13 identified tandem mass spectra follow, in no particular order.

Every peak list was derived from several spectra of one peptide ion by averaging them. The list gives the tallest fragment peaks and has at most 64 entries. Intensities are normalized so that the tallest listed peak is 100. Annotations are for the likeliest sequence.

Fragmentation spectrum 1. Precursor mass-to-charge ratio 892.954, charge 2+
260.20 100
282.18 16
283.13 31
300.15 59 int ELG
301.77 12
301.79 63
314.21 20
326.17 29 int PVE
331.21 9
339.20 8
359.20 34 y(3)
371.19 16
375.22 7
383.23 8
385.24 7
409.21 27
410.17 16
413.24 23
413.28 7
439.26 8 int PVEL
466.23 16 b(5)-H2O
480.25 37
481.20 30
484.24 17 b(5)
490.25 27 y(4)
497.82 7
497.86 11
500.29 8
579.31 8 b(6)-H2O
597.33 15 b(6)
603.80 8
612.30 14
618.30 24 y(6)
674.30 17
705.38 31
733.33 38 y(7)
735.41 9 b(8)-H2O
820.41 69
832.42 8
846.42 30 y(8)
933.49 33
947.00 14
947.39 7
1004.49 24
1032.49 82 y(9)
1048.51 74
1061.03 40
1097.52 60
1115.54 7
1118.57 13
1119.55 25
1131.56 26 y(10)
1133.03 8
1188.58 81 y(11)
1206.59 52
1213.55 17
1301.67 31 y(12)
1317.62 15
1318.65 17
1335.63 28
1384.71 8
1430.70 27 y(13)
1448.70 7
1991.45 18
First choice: GTPVELGVWIDGAMPSR
Probability: 0.99
Modifications: none
Bonds covered: 10 of 16
Stretches of unproven order: G1-V4, G12-A13, P15-R17

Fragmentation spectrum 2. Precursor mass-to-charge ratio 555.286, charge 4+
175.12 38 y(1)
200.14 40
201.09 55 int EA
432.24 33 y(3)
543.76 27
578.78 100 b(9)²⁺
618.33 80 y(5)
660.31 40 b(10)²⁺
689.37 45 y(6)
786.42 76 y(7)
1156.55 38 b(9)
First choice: HILREC(cam)FEAYLPASVAWR
Probability: 0.90
Modifications: carbamidomethylation on C6
Bonds covered: 7 of 17
Stretches of unproven order: H1-A9, S14-V15, A16-W17

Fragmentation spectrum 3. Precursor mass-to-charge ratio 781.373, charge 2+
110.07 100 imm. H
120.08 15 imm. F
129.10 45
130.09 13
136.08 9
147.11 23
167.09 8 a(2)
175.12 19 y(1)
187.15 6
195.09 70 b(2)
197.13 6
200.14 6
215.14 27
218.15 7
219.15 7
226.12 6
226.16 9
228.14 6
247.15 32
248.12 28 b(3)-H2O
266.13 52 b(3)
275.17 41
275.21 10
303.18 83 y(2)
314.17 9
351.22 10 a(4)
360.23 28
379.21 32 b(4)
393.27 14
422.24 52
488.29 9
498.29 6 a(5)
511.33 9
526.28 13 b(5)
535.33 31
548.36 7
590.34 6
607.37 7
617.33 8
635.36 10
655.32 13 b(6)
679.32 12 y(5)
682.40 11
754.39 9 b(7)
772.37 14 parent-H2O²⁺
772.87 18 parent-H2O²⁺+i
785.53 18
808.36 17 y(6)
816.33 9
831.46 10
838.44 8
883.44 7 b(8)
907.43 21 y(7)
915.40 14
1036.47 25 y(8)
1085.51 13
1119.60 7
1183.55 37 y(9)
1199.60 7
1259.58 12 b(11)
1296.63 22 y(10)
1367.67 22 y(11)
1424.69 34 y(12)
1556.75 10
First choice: HGALFEVEFNDQR
Probability: 0.99
Modifications: none
Bonds covered: 10 of 12
Stretches of unproven order: F9-D11

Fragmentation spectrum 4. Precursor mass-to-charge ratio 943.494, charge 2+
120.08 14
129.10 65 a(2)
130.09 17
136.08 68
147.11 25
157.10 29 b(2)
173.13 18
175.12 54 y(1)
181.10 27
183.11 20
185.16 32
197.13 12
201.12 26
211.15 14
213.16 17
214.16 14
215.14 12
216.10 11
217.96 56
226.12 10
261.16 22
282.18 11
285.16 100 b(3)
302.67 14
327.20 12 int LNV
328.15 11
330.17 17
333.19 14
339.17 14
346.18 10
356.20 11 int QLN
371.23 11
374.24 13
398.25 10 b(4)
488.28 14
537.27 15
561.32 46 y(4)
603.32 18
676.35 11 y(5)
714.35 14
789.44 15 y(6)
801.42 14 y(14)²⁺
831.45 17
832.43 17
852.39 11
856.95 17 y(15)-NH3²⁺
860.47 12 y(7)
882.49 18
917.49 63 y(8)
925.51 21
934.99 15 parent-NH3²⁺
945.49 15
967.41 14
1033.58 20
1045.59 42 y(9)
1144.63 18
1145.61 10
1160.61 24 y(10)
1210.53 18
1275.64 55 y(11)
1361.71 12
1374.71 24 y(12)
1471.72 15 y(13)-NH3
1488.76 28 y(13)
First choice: GVQLNVDDKGALDC(cam)ILR
Probability: 0.99
Modifications: carbamidomethylation on C14
Bonds covered: 13 of 16
Stretches of unproven order: G1-V2, C14-L16

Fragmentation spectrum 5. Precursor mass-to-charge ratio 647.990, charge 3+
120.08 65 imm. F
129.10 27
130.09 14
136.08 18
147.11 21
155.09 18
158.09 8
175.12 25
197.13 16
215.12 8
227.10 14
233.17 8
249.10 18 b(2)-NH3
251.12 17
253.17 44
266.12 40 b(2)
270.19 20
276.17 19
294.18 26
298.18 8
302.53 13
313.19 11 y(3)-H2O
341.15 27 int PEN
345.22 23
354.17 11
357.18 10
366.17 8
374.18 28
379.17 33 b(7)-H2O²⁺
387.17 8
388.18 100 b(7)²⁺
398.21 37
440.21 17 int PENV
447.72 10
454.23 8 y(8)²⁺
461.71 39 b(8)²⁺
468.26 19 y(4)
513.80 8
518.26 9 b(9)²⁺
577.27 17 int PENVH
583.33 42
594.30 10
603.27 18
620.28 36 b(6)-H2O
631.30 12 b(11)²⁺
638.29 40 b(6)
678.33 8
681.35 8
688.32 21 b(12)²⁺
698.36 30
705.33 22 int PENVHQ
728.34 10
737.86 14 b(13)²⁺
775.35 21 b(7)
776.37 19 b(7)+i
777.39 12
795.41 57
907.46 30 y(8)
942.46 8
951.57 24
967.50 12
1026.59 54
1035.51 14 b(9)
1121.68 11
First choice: HQGDVTHFLPENVHQAL
Probability: 0.99
Modifications: none
Bonds covered: 8 of 16
Stretches of unproven order: H1-Q2, G3-T6, P10-E11, H14-L17

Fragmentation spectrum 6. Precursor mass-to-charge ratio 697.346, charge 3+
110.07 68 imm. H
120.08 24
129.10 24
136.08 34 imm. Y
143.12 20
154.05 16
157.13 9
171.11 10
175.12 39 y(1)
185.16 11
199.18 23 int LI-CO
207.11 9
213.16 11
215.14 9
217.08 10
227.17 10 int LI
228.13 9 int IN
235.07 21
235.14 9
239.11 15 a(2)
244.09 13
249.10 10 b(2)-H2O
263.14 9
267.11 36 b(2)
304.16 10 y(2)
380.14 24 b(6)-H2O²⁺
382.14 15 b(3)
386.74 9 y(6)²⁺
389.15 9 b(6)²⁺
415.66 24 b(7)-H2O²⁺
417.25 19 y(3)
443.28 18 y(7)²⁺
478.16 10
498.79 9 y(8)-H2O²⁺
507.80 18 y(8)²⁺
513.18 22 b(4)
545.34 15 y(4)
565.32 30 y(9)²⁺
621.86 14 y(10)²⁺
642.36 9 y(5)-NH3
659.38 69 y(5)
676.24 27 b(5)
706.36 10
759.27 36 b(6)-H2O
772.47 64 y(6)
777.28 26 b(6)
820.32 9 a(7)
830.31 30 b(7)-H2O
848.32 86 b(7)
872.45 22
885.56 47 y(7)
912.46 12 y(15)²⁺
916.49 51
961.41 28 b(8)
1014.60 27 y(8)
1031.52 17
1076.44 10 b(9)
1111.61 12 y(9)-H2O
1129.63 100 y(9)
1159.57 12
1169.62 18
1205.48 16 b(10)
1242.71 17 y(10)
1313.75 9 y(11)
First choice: HEDMYTAIN(deam)ELINKLER
Probability: 0.99
Modifications: deamidation on N9
Bonds covered: 15 of 16
Stretches of unproven order: H1-E2

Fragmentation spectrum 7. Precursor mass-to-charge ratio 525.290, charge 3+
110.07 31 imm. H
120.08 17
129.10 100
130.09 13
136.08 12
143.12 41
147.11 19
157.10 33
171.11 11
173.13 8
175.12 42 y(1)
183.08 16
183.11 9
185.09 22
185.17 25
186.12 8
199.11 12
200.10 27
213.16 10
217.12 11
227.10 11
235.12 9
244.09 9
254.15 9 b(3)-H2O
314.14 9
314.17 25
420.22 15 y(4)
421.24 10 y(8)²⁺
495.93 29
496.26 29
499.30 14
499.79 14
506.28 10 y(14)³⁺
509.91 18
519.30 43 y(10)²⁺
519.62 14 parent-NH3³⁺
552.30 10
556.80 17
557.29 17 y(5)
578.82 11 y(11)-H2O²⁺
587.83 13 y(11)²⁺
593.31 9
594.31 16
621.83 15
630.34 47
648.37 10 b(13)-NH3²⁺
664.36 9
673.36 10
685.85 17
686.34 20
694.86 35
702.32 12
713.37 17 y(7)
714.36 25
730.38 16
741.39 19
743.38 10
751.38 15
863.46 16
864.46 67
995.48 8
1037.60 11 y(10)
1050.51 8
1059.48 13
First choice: GTLQHPVKGVHTGSR
Probability: 0.99
Modifications: none
Bonds covered: 8 of 14
Stretches of unproven order: T2-Q4, P6-V7, G9-V10, T12-S14

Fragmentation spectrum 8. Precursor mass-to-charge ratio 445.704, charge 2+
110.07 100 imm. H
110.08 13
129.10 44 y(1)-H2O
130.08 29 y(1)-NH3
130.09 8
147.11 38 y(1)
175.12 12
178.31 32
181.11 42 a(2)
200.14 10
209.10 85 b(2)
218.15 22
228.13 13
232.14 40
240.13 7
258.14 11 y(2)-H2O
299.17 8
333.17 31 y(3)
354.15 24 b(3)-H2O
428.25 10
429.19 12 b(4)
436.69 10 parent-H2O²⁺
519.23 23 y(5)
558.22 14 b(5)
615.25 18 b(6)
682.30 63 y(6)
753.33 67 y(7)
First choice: HAYGEGEK
Probability: 0.99
Modifications: none
Bonds covered: 7 of 7
Stretches of unproven order: none

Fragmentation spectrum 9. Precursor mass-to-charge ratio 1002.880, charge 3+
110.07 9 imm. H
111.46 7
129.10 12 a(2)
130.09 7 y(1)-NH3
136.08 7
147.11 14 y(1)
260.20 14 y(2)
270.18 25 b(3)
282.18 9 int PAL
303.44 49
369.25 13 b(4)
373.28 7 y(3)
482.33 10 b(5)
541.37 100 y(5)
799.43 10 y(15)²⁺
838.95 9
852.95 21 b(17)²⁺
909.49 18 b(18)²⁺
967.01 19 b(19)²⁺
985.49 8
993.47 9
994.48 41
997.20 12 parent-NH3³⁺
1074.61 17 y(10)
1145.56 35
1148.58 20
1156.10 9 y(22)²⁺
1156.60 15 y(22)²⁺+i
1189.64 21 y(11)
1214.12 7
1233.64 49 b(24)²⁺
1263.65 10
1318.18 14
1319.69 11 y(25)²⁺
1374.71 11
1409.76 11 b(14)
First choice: GVLVLVDGVRQGTDTGHLN(deam)GTFLDPALIK
Probability: 0.90
Modifications: deamidation on N19
Bonds covered: 12 of 28
Stretches of unproven order: G1-L3, V6-D7, G8-D14, T15-H17, G20-D24, P25-A26

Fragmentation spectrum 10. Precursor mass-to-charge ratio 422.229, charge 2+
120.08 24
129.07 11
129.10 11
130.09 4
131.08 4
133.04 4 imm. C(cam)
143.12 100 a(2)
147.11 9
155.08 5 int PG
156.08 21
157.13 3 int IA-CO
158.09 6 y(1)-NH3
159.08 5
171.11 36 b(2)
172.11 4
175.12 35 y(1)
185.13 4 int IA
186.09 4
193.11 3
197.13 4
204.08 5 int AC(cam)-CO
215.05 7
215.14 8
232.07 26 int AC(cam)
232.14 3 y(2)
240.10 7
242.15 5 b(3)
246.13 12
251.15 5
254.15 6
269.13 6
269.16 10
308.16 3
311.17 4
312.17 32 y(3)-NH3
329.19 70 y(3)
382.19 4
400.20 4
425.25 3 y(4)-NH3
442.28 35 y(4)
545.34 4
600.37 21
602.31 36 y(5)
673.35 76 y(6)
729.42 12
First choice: GIAC(cam)IPGR
Probability: 0.99
Modifications: carbamidomethylation on C4
Bonds covered: 6 of 7
Stretches of unproven order: G1-I2

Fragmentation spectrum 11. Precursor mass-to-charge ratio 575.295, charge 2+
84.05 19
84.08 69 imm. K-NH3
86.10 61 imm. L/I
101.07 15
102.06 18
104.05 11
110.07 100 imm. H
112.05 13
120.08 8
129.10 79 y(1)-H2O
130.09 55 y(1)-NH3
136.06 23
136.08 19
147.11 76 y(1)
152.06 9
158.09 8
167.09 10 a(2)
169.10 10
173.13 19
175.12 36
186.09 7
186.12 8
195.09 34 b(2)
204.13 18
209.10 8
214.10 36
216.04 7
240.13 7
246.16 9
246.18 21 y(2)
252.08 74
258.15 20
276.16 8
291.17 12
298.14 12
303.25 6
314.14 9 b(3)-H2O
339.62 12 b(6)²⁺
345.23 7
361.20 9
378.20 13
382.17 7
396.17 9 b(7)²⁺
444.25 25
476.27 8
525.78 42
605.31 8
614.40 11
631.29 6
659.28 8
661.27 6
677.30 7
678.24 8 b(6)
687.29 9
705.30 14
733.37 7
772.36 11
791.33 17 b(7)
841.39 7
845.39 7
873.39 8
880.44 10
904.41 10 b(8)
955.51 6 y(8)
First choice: HGHADC(cam)LLVK
Probability: 0.99
Modifications: carbamidomethylation on C6
Bonds covered: 5 of 9
Stretches of unproven order: H1-G2, H3-C6

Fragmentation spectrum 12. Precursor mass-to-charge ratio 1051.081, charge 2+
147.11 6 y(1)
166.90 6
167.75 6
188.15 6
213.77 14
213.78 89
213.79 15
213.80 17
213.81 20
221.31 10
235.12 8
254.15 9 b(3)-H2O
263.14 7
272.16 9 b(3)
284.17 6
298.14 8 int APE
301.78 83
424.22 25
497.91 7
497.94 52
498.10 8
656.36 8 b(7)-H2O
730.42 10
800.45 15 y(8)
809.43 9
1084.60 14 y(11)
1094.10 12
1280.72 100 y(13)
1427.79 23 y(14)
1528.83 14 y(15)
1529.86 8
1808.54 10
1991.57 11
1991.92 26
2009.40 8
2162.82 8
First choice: GLTSTITFPVGNIAPEGSVIK
Probability: 0.90
Modifications: none
Bonds covered: 7 of 20
Stretches of unproven order: G1-T3, S4-I6, P9-V10, G11-I13, A14-I20

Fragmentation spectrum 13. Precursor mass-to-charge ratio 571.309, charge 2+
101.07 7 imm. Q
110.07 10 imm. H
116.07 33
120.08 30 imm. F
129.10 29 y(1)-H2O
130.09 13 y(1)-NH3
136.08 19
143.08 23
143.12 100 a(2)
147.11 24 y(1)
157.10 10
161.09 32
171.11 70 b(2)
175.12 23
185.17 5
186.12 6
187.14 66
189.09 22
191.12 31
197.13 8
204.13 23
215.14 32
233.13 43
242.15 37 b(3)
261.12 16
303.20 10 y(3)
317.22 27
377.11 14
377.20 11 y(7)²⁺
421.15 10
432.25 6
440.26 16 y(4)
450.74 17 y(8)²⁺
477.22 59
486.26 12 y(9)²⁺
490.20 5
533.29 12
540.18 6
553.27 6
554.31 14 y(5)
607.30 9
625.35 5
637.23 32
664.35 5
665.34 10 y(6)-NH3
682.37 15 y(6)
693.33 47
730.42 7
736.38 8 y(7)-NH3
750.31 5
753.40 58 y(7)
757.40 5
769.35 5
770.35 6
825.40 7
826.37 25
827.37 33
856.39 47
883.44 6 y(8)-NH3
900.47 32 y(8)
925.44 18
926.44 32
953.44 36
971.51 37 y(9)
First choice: GIAFAQNHGVK
Probability: 0.98
Modifications: none
Bonds covered: 8 of 10
Stretches of unproven order: G1-I2, G9-V10

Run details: Species: Escherichia coli. Spectra were acquired by HCD fragmentation.